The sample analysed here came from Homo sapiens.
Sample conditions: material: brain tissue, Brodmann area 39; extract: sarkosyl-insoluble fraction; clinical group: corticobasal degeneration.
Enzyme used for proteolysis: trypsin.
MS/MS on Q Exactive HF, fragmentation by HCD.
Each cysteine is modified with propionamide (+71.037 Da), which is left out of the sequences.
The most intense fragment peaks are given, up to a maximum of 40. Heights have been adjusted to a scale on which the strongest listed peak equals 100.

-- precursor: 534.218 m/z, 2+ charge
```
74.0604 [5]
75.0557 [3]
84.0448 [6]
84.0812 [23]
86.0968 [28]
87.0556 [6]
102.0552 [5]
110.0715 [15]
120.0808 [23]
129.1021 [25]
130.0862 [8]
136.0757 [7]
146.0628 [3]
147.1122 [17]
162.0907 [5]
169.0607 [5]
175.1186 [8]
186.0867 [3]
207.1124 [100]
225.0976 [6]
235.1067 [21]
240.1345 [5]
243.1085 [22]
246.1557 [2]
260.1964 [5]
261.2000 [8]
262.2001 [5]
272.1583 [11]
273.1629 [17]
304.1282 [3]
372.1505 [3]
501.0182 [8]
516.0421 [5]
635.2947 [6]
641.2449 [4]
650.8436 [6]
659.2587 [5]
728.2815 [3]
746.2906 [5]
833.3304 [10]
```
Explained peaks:
y2 243.1085
y3 372.1505
y6 659.2587
y7 746.2906
y8 833.3304
b2 235.1067
y2-H2O 225.0976
y6-H2O 641.2449
y7-H2O 728.2815
b3-H2O 304.1282
a2 207.1124
E-H2O immonium 84.0448
E immonium 102.0552
H immonium 110.0715
F immonium 120.0808
Sequence: SFSSSAEEHS
Probability: 99%
Modified residues: none | Share of listed intensity explained: 50% | Bonds covered: 5 of 9 | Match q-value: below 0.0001 | Protein: Small glutamine-rich tetratricopeptide repeat-containing protein beta (SGTB, Q96EQ0) | Protein positions: 295-304 | Species: Homo sapiens | Neutral mass: 1066.421 Da | Order taken from the database: S1-F2, S5-E7, H9-S10